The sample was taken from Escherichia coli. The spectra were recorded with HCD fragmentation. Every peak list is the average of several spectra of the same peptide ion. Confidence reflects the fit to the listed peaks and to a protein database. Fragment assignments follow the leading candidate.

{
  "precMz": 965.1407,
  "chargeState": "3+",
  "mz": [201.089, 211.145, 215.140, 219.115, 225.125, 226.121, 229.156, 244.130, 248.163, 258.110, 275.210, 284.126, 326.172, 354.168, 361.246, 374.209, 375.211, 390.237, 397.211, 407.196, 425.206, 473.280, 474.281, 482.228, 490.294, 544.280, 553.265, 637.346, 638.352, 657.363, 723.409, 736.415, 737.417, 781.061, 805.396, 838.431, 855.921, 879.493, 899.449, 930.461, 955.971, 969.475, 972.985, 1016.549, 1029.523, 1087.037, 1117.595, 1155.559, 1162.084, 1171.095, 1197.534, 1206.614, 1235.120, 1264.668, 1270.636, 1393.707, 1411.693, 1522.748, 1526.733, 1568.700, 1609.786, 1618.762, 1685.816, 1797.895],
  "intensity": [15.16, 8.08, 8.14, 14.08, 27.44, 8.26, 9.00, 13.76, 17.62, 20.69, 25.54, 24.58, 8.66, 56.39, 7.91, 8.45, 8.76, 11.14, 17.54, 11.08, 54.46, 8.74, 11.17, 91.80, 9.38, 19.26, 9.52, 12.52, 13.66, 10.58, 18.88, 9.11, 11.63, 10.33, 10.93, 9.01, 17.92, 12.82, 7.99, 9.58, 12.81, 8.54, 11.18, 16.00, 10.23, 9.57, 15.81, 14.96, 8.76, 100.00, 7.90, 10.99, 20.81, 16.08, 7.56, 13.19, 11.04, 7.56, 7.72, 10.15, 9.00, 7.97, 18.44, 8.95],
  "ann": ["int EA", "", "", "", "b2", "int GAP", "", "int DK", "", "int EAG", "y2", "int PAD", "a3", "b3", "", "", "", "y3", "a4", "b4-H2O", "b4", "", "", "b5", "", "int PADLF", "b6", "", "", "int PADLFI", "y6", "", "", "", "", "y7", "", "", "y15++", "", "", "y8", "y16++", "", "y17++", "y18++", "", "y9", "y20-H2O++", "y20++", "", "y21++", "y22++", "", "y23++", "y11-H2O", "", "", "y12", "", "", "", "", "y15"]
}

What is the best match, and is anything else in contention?
Q[Gln->pyro-Glu]IEAGAPADLFISADQKWMDYAVDKK, confident, 99%

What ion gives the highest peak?
What appears at m/z 1171.095 is y20++, namely the last 20 residues (PADLFISADQKWMDYAVDKK), charge 2+.

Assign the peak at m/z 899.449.
The peak at m/z 899.449 is the ion y15++, which here means the last 15 residues (ISADQKWMDYAVDKK), charge 2+.

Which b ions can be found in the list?
b2, b3, b4, b5 and b6.